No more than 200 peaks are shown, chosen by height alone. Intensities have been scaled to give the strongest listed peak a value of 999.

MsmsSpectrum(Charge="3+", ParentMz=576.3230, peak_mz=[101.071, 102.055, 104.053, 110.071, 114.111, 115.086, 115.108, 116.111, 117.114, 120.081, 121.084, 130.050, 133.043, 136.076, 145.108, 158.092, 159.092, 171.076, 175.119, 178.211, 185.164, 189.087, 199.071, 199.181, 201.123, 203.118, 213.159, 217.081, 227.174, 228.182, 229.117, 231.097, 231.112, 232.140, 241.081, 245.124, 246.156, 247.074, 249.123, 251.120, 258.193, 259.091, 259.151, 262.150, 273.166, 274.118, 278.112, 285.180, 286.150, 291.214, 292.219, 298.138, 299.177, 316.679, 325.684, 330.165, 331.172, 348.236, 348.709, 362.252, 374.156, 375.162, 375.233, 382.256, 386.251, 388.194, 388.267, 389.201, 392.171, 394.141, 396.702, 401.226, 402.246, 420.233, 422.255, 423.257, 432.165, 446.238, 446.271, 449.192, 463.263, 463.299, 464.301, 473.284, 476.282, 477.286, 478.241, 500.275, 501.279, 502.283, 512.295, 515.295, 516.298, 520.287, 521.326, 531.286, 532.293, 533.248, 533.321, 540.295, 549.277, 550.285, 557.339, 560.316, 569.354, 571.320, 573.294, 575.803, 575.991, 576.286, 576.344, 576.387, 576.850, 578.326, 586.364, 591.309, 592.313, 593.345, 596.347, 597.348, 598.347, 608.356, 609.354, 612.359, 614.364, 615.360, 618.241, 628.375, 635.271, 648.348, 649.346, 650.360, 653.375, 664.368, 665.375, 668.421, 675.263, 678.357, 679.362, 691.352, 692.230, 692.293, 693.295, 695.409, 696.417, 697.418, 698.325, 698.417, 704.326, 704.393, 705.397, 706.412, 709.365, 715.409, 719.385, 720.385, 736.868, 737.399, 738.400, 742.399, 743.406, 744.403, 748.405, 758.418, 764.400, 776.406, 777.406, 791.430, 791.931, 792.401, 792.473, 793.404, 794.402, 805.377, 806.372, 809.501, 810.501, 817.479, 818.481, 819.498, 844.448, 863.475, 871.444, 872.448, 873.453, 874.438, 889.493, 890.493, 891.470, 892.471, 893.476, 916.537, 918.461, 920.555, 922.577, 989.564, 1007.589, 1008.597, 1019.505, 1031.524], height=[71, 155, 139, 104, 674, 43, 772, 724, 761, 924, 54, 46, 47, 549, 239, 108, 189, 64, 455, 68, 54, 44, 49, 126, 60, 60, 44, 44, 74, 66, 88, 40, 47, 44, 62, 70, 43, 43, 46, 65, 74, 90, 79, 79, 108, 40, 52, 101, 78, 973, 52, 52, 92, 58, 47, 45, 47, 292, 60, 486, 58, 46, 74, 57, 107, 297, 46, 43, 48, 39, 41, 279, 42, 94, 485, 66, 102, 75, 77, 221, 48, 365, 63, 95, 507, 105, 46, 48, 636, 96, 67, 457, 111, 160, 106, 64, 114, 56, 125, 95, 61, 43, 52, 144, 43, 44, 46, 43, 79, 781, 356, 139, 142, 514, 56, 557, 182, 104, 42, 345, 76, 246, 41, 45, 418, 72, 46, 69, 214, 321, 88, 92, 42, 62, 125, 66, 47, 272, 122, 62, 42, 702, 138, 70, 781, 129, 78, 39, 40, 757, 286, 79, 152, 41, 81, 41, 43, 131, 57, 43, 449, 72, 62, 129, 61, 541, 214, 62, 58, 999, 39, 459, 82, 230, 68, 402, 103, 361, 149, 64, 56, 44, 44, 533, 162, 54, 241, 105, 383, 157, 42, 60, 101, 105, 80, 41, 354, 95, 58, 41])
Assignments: y1 +R at 175.119, y3 +GC[+57.0215] at 392.171, y4 +G at 449.192, y5 +W at 635.271, y6 +G at 692.293, y7 +L at 805.377, y8 +L at 918.461, b1 +[+144.1021]-Q at 273.166, b2 +Q at 401.226, b4 +PV at 597.348, b5 +V at 696.417, b6 +I at 809.501, b7 +L at 922.577, y1-NH3 at 158.092, y4-NH3 at 432.165, y5-NH3 at 618.241, y6-NH3 at 675.263, y13-NH3 2+ at 719.385, b6-NH3 at 792.473, a4 at 569.354, a5 at 668.421, Q immonium at 101.071, C(cam) immonium at 133.043, W immonium at 159.092, tag ion at 145.108, tag reporter at 114.111, tag reporter at 115.108, tag reporter at 116.111, tag reporter at 117.114, b4 iso1 at 598.347, y6 iso1 at 693.295, b5 iso1 at 697.418, b5 iso2 at 698.417, b6 iso1 at 810.501
Ranking:
#1 [+144.1021]-QQPVVILLGWGGC[+57.0215]R	99%
Elemental formula: C75[13C]3H127N22[15N]O19S
Monoisotopic mass: 1725.9470 Da
Bond coverage: 11 of 13
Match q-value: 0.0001
Species: Mus musculus
Measured neutral mass: 1725.947 Da
Residues the ladder does not order: P3-V4, G12-C13

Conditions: Derived from Mus musculus. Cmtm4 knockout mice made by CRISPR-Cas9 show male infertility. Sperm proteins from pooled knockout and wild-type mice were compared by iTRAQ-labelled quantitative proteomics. Sample conditions: material: sperm; itraq mix: Cmtm4 knockout and wild type. Protein digestion was performed with trypsin. The measurements were made on Q Exactive.